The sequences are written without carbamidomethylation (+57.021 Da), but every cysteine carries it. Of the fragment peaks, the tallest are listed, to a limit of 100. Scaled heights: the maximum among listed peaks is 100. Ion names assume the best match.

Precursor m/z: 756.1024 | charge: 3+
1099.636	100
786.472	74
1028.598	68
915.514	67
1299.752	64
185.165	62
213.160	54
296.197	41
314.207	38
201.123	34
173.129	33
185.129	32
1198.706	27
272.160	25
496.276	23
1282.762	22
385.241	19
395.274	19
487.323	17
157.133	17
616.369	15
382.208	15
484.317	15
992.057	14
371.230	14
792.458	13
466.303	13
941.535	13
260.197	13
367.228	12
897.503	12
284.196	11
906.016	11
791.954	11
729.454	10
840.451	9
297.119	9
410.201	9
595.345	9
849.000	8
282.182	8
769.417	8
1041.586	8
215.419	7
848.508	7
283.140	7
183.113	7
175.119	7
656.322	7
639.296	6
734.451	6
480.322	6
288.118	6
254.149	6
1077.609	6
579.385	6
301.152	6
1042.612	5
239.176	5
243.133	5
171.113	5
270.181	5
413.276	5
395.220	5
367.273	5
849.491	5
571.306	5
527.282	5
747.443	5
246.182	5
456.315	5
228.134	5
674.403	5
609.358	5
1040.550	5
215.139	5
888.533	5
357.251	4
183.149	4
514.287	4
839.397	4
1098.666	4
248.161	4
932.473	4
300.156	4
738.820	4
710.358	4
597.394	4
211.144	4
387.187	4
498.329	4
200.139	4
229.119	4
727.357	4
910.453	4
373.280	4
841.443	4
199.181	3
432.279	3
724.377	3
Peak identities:
246.182	y2 +VK
173.129	y3(2+) +V
432.279	y4 +S
674.403	y6 +LE
888.533	y8 +TI
1098.666	y10 +PL
1282.762	y12 +PS
734.451	y14(2+) +GK
791.954	y15(2+) +N[Deamidated]
848.508	y16(2+) +I
906.016	y17(2+) +D
941.535	y18(2+) +A
992.057	y19(2+) +T
1041.586	y20(2+) +V
185.129	b2 +LA
284.196	b3 +V
385.241	b4 +T
571.306	b6 +AD
272.160	y5-H2O(2+)
897.503	y17-NH3(2+)
367.228	b4-H2O
157.133	a2
357.251	a4
288.118	internal-TAD
300.156	internal-ADI
301.152	internal-N[Deamidated]GK
387.187	internal-VTAD
496.276	internal-PSPLT
609.358	internal-PSPLTI
792.458	y15(2+) isotope
Peptide matches: {"LAVTADIN[Deamidated]GKPSPLTILESVVK": "98%"}
Molecular formula: C102H176N24O33; Theoretical neutral mass: 2265.2832 Da; Explained intensity: 25%; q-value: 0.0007; Protein: Uncharacterized protein (Esi_0022_0160, D8LIK4); Residues: 131-152; Neutral mass: 2265.285 Da; Residues whose order the peaks leave open: L1-A2, G9-K10, P11-S12, P13-L14, T15-I16, L17-E18, V21-K22

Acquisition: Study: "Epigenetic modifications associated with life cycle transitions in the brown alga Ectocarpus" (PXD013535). Taxonomy: Ectocarpus siliculosus. Recorded for this sample: strain: Ec32; material: histones from isolated nuclei; extract: acid-extracted histones, SDS-PAGE gel band, protease digest. The peptides come from proteins digested with trypsin. Setup: Q Exactive HF-X, HCD.